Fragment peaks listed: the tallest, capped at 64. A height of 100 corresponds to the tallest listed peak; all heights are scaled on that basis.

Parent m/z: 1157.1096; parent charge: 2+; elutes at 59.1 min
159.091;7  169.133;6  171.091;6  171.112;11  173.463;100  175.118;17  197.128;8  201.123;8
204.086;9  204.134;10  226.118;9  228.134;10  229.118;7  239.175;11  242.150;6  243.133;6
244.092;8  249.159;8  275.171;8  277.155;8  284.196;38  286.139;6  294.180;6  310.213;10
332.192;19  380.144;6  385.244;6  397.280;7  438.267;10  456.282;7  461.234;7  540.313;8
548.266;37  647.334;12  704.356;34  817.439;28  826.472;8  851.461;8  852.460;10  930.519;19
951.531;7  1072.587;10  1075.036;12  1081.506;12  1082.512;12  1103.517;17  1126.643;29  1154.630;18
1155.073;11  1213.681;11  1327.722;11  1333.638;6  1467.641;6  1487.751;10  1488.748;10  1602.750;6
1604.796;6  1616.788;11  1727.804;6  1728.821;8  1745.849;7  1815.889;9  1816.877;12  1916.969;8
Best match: AVLLTAQEC[+57.0215]NSPVILGVSEGAGK
How sure: 99%
Close rivals: none
Formula: C99H169N27O34S; Monoisotopic mass: 2312.2046 Da; Share of listed intensity explained: 46%; Bonds covered: 18 of 22; Neutral mass: 2312.205 Da; Stretches of unproven order: A1-V2, A6-Q7, P12-V13, G22-K23
Peak identities:
159.091;7 [?]  169.133;6 [internal PV-CO]  171.091;6 [?]  171.112;11 [b2+]  173.463;100 [?]  175.118;17 [?]  197.128;8 [internal PV]  201.123;8 [?]
204.086;9 [?]  204.134;10 [y2+]  226.118;9 [?]  228.134;10 [?]  229.118;7 [?]  239.175;11 [?]  242.150;6 [?]  243.133;6 [?]
244.092;8 [?]  249.159;8 [?]  275.171;8 [y3+]  277.155;8 [?]  284.196;38 [b3+]  286.139;6 [?]  294.180;6 [?]  310.213;10 [internal PVI]
332.192;19 [y4+]  380.144;6 [?]  385.244;6 [?]  397.280;7 [b4+]  438.267;10 [?]  456.282;7 [?]  461.234;7 [y5+]  540.313;8 [?]
548.266;37 [y6+]  647.334;12 [y7+]  704.356;34 [y8+]  817.439;28 [y9+]  826.472;8 [b8+]  851.461;8 [?]  852.460;10 [?]  930.519;19 [y10+]
951.531;7 [?]  1072.587;10 [?]  1075.036;12 [?]  1081.506;12 [?]  1082.512;12 [?]  1103.517;17 [?]  1126.643;29 [y12+]  1154.630;18 [?]
1155.073;11 [?]  1213.681;11 [y13+]  1327.722;11 [y14+]  1333.638;6 [?]  1467.641;6 [?]  1487.751;10 [y15+]  1488.748;10 [y15+ M+1]  1602.750;6 [?]
1604.796;6 [?]  1616.788;11 [y16+]  1727.804;6 [?]  1728.821;8 [?]  1745.849;7 [?]  1815.889;9 [y18+]  1816.877;12 [y18+ M+1]  1916.969;8 [?]

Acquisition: For digestion, trypsin was used. Spectra were recorded on Orbitrap Fusion using HCD fragmentation.